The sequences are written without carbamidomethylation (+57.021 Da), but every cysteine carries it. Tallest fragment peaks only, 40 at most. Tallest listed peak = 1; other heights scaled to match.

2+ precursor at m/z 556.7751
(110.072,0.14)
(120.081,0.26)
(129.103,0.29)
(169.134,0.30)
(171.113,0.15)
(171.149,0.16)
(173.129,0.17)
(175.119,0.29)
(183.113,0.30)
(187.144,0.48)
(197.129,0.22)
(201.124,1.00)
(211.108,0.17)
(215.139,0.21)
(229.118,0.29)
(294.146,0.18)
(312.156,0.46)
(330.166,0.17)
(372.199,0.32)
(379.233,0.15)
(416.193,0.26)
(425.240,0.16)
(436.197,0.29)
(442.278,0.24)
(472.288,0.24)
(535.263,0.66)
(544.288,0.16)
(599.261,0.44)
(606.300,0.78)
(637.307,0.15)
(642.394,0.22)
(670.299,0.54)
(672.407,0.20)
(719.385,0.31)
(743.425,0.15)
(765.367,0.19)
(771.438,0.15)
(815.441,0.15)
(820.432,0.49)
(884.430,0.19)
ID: EVTLAYGGM(+15.99)R
Confidence: firm, 99%
Modifications: oxidation on M9 | Calculated monoisotopic mass: 1111.5332 Da | Precursor mass error: +2.2 ppm | Intensity explained: 56% | Bonds covered: 6 of 9 | Observed mass: 1111.536 Da
Identified fragments:
* 201.124 = a2
* 606.300 = y6-CH4SO
* 535.263 = y5-CH4SO
* 670.299 = y6
* 820.432 = y8-CH4SO
* 312.156 = b3-H2O
* 599.261 = y5
* 372.199 = y4-CH4SO
* 719.385 = y7-CH4SO
* 175.119 = y1
* 436.197 = y4
* 229.118 = b2
* 884.430 = y8
* 330.166 = b3
* 211.108 = b2-H2O
* 425.240 = b4-H2O

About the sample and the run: Proteolysis was carried out with trypsin. The measurements used Q Exactive HF as the mass spectrometer and HCD for fragmentation.